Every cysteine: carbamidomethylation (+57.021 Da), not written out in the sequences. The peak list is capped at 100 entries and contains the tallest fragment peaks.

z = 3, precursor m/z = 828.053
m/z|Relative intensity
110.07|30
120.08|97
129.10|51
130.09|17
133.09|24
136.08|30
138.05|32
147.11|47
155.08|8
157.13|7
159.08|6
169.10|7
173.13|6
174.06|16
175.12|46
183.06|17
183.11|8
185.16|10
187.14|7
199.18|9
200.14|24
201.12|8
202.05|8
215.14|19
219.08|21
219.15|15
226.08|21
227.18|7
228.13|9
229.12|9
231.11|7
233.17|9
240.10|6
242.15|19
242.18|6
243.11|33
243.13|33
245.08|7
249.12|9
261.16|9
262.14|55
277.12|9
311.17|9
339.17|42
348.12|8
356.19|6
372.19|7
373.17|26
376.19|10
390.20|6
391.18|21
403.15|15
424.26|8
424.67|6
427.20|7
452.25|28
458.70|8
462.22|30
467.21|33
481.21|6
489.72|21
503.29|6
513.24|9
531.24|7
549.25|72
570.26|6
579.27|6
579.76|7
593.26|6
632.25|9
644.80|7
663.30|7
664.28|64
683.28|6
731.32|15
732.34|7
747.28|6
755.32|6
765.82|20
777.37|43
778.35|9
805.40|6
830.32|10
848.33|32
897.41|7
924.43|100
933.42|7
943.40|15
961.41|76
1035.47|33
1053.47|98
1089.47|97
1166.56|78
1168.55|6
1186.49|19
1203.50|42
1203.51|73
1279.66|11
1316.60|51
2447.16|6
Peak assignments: {"110.07": "immonium H", "120.08": "immonium F", "129.10": "y1-H2O", "130.09": "y1-NH3", "147.11": "y1", "155.08": "b2-CH4SO", "159.08": "internal-SA", "187.14": "internal-TL-CO", "199.18": "internal-LL-CO", "200.14": "internal-NL-CO", "201.12": "internal-LD-CO", "215.14": "internal-TL", "219.08": "b2", "227.18": "internal-LL", "228.13": "internal-NL", "229.12": "internal-LD", "233.17": "internal-FL-CO", "242.15": "internal-LQ", "243.11": "internal-QN", "243.13": "internal-LE", "245.08": "internal-ED", "249.12": "internal-EF-CO", "261.16": "internal-FL", "262.14": "y2", "277.12": "internal-EF", "348.12": "b3", "356.19": "internal-LQN", "372.19": "internal-LEF-H2O", "373.17": "y3-H2O", "376.19": "internal-FLD", "390.20": "internal-LEF", "391.18": "y3", "403.15": "internal-DSAE", "424.67": "b7++", "462.22": "y4", "481.21": "b8++", "503.29": "internal-LLEF", "531.24": "y5-H2O", "549.25": "y5", "593.26": "b10-H2O++", "632.25": "b5", "664.28": "y6", "683.28": "b6-CH4SO", "747.28": "b6", "777.37": "y7", "830.32": "b7-H2O", "848.33": "b7", "897.41": "b8-CH4SO", "924.43": "y8", "933.42": "a8", "943.40": "b8-H2O", "961.41": "b8", "1035.47": "y9-H2O", "1053.47": "y9", "1089.47": "b9", "1166.56": "y10", "1186.49": "b10-NH3", "1203.51": "b10", "1316.60": "b11"}
Sequences that fit:
1) AM[Oxidation]EFHDTLQNLLEFLDSAEDK	0.99
PTMs: oxidation on M2 | Molecular formula: C108H164N26O39S | Calculated monoisotopic mass: 2481.1370 Da | Cleavages seen: 18 of 20 | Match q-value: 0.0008 | Residues the ladder does not order: A1-M2, F4-H5

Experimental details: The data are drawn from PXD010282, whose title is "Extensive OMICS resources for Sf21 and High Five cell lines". The study's record names Spodoptera frugiperda and Trichoplusia ni. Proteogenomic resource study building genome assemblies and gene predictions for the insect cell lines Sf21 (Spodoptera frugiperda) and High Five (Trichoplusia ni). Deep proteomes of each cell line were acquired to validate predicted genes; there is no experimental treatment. Experimental condition: strain: Sf21; material: cells; extract: tryptic peptides, high pH reversed-phase prefractionated; method: MaxQuant Andromeda peak list, HCD FTMS. The peptides come from proteins digested with trypsin. Peaks come from MaxQuant's processed lists, in which most multiply charged fragments are given as 1+.